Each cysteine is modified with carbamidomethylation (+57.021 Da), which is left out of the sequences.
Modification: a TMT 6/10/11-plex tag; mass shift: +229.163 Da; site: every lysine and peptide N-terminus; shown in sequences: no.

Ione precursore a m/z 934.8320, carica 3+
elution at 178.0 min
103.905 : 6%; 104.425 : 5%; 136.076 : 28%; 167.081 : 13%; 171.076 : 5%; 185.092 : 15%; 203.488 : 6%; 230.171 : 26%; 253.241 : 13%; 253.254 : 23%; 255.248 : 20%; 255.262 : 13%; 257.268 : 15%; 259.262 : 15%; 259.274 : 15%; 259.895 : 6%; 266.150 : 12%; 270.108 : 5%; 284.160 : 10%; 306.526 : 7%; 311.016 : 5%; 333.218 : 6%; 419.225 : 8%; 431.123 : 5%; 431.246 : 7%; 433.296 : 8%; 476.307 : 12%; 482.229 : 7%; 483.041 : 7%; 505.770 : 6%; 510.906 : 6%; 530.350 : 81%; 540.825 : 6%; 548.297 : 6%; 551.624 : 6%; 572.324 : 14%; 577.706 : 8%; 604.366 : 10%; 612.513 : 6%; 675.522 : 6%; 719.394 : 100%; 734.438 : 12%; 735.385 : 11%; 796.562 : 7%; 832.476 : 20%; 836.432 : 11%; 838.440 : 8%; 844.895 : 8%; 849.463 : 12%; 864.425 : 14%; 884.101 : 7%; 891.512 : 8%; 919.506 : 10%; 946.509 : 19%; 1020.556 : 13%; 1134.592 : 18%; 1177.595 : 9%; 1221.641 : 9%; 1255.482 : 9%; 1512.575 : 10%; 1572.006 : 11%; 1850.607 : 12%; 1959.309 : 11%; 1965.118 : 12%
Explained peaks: 433.296 = y2; 530.350 = y3; 734.438 = y5; 849.463 = y6; 946.509 = y7; 476.307 = b2; 604.366 = b4; 719.394 = b5; 832.476 = b6; 919.506 = b7; 1020.556 = b8; 1134.592 = b9; 891.512 = a7; 167.081 = int. PS-H2O; 185.092 = int. PS; 266.150 = int. PSV-H2O; 270.108 = int. PDG; 284.160 = int. PSV; 136.076 = Imm-Y; 230.171 = cleaved tag
Top hit: FVAGDISTNYLPSVYPDGFPGK
Reliability: secure, 99%
Molecular formula: C126[13C]8H198N26[15N]2O37 | Monoisotopic mass: 2801.4682 Da | Share of listed intensity explained: 51% | Bond coverage: 12 of 21 | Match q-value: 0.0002 | Measured neutral mass: 2801.474 Da | Order not shown by the fragments: F1-V2, A3-G4, Y10-Y15, G18-F19, G21-K22

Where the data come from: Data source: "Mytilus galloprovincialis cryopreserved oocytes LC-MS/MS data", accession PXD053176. Sample source (organism): Mytilus galloprovincialis. Sample conditions: material: oocytes; multiplexed conditions: seawater control, DMSO 1.5 M, ethylene glycol 1.5 M, each cryoprotectant with flash freezing or monitored slow freezing; fraction: 6. Protease for the digest: trypsin. The instrument in this experiment was LTQ Orbitrap Elite.